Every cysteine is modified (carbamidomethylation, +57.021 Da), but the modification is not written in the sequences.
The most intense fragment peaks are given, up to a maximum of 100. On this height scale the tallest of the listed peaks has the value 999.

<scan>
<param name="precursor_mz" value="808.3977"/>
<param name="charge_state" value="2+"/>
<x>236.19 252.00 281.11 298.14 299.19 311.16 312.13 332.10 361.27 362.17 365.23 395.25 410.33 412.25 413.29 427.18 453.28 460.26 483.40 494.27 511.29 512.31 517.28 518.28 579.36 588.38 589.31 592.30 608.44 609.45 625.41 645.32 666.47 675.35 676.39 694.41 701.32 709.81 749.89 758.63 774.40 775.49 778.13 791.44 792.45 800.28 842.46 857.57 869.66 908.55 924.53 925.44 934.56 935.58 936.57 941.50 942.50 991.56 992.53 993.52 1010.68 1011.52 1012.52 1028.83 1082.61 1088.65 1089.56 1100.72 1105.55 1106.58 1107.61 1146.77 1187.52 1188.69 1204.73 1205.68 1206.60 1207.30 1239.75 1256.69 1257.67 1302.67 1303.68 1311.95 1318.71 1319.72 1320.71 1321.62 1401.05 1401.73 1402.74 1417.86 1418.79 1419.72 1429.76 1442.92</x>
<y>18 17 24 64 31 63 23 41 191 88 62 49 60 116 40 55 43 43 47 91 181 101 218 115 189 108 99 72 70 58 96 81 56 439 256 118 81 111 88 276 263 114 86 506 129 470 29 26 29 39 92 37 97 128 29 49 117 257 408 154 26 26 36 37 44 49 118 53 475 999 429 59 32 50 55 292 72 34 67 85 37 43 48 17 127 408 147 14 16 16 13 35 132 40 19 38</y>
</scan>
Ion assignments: 361.27 -> y3 +GER; 460.26 -> y4 +V; 517.28 -> y5 +G; 588.38 -> y6 +A; 675.35 -> y7 +S; 774.40 -> y8 +V; 934.56 -> y9 +C; 991.56 -> y10 +G; 1105.55 -> y11 +N; 1204.73 -> y12 +V; 1318.71 -> y13 +N; 298.14 -> b3 +TPV; 412.25 -> b4 +N; 511.29 -> b5 +V; 625.41 -> b6 +N; 842.46 -> b8 +GC; 941.50 -> b9 +V; 1187.52 -> y12-17; 395.25 -> b4-17; 494.27 -> b5-17; 608.44 -> b6-17; 924.53 -> b9-17; 1082.61 -> b11-17; 483.40 -> a5; 800.28 -> prec-17(2+); 413.29 -> b4 13C; 676.39 -> y7 13C; 775.49 -> y8 13C; 925.44 -> b9-17 13C
Interpretation: TPVNVNGCVSAGVGER
P(correct): 0.99
Modifications: only the fixed ones
Molecular formula: C65H110N22O24S
Error: +1.5 ppm
Matched intensity: 37%
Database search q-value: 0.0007
Neutral mass: 1614.781 Da
Residues the ladder does not order: T1-V3, G14-R16

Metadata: The sample is from Staphylococcus aureus subsp. aureus str. Newman. Sample details: strain: Newman; material: cells; medium: chemically defined medium without methionine; treatment: methionine addition after methionine deprivation; dose: 10 mM methionine. Peptides were produced with trypsin as the protease. Expect fragment mass errors of up to 0.5 m/z.